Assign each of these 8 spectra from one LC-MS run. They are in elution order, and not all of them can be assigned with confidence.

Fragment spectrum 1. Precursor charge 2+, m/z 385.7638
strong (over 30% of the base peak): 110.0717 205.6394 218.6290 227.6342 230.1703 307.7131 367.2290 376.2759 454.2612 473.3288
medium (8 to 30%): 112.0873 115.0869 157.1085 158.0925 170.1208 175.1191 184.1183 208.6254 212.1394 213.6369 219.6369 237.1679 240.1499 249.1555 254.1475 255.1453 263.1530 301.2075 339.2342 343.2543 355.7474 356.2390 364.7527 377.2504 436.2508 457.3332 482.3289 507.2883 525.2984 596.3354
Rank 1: unassigned

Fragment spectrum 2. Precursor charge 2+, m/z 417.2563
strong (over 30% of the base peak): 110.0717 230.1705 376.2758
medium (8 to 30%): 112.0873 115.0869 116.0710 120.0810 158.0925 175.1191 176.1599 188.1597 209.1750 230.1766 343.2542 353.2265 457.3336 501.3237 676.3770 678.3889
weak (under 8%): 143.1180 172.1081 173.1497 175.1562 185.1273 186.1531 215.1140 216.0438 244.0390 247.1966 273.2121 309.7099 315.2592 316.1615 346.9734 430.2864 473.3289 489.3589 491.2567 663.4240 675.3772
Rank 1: unassigned

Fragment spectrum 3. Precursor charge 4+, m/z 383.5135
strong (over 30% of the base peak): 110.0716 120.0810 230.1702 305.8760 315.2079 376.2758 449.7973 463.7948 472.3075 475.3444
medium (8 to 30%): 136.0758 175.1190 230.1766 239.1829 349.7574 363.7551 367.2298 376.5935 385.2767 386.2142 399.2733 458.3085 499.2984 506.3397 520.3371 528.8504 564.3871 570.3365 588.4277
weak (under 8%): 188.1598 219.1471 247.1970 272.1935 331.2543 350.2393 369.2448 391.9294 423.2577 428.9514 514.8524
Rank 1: (tmt)-RK(tmt)AELVK(tmt) 0.65; alternatively none of these 0.35
Ion assignments: y1 = 376.2758, y2 = 475.3444, y3 = 588.4277, b3^3 = 272.1935, b4^2 = 472.3075, b4^3 = 315.2079, b5^2 = 528.8504, y6-H2O^2 = 564.3871, b2-NH3^2 = 363.7551, b3-NH3^2 = 399.2733, b4-NH3^2 = 463.7948, b5-NH3^2 = 520.3371, tag ion = 230.1702

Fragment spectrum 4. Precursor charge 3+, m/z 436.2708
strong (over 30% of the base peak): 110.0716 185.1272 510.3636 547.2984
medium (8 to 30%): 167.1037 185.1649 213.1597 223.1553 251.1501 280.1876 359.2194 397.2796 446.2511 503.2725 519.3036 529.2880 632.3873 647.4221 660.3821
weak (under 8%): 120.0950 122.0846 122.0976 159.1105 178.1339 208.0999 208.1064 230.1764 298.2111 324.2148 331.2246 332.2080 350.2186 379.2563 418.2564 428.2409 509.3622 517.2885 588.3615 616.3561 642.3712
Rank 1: no peptide assigned

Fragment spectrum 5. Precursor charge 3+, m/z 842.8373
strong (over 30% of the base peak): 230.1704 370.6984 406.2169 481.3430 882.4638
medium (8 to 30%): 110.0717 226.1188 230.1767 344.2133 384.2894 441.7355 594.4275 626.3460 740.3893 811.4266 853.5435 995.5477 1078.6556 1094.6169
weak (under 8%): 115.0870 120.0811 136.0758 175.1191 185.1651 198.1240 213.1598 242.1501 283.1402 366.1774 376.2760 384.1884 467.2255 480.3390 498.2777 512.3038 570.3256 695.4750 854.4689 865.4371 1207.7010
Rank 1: unassigned

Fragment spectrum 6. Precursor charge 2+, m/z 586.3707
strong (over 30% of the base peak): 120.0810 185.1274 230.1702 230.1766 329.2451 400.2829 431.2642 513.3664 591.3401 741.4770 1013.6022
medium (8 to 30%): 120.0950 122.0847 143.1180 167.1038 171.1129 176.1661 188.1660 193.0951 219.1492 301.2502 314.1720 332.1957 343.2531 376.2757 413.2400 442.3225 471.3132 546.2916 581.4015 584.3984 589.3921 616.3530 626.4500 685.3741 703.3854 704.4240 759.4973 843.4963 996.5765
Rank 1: not identified

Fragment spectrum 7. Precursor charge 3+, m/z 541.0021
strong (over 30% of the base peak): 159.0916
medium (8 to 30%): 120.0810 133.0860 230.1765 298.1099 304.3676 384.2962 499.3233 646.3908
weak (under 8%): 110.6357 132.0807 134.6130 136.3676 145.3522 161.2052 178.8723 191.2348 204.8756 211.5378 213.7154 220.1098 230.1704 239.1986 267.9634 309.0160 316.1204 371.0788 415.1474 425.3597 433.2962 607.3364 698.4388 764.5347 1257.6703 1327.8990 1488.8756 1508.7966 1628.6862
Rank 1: none found

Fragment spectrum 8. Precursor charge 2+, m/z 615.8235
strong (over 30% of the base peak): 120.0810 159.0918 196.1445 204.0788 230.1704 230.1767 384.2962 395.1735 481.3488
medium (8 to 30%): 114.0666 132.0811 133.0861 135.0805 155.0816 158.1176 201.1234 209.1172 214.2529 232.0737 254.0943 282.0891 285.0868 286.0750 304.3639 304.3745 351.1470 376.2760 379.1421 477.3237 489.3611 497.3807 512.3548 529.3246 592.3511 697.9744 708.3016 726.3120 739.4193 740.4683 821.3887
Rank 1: none found

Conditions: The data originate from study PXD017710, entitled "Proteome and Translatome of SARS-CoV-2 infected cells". Organism of origin: Homo sapiens. Sample conditions: run type: fraction series; material: cells; fraction: 7. The proteins underwent trypsin digestion. Data were collected with HCD fragmentation on Q Exactive HF.